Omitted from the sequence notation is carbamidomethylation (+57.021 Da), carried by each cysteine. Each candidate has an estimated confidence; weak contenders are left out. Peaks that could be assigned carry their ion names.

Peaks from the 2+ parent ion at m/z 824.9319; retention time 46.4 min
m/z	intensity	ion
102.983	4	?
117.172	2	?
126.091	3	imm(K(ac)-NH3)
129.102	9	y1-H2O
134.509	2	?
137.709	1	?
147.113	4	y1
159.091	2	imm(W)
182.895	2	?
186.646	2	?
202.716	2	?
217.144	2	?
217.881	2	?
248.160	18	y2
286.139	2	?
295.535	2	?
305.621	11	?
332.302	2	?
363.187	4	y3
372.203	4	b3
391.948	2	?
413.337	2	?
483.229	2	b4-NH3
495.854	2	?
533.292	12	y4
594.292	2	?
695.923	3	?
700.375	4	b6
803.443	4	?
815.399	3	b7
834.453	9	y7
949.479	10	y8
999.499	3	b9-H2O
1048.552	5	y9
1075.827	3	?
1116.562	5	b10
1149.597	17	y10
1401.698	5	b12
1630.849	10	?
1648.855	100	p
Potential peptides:
1. KGWQTVDTTVK(+42.01)DTK - almost certain
Molecular formula: C72H117N19O25 | Monoisotopic mass: 1647.8468 Da | Bonds covered: 9 of 13 | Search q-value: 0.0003 | Source protein: Titin (Ttn, A2ASS6) | Residues: 15917-15930 | Stretches of unproven order: K1-W3, T8-V10

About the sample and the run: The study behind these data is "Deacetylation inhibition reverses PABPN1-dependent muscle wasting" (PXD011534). Derived from Mus musculus. Conditions of this sample: genotype: PABPN1 knockdown (shRNA); extract: acetyl-lysine peptide enrichment. Digestion protease: trypsin. The instrument used was Q Exactive.